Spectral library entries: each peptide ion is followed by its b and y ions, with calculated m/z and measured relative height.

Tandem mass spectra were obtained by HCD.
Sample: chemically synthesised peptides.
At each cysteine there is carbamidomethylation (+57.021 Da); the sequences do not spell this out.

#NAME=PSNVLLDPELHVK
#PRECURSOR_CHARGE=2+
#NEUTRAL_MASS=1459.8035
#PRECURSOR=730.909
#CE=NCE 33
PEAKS
147.113 | 999 y1
185.092 | 69 b2
246.181 | 138 y2
299.135 | 389 b3
383.240 | 180 y3
398.203 | 251 b4
496.324 | 118 y4
511.287 | 168 b5
638.867 | 421 y11^2+
722.420 | 535 y6
739.398 | 86 b7
837.446 | 108 y7
950.531 | 264 y8
1063.615 | 202 y9
1276.726 | 664 y11
END

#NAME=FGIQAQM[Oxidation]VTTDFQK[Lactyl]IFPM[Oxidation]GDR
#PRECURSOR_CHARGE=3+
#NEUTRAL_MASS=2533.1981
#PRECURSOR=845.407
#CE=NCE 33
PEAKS
175.119 | 695 y1
205.097 | 117 b2
290.146 | 55 y2
296.131 | 253 y5^2+
318.181 | 225 b3
347.167 | 362 y3
369.666 | 102 y6^2+
446.240 | 324 b4
494.203 | 56 y4
517.277 | 261 b5
526.266 | 27 y8^2+
591.255 | 871 y5
645.336 | 302 b6
738.324 | 999 y6
792.371 | 249 b7
842.406 | 317 b14^2+
851.408 | 635 y7
891.439 | 318 b8
992.487 | 148 b9
1051.524 | 345 y8
1093.535 | 75 b10
1094.526 | 34 b18^2+
1179.583 | 103 y9
1208.562 | 350 b11
1326.651 | 32 y10
1355.630 | 153 b12
1441.678 | 23 y11
1483.689 | 307 b13
1683.805 | 35 b14
END

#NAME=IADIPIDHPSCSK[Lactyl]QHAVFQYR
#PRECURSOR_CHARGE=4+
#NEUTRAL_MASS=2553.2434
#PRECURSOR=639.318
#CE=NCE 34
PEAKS
175.119 | 472 y1
185.128 | 500 b2
300.155 | 999 b3
338.182 | 153 y2
460.741 | 242 y7^2+
466.241 | 115 y3
613.309 | 347 y4
712.378 | 540 y5
783.415 | 652 y6
814.394 | 282 y20^3+
920.474 | 513 y7
1048.532 | 208 y8
1335.680 | 63 y10
END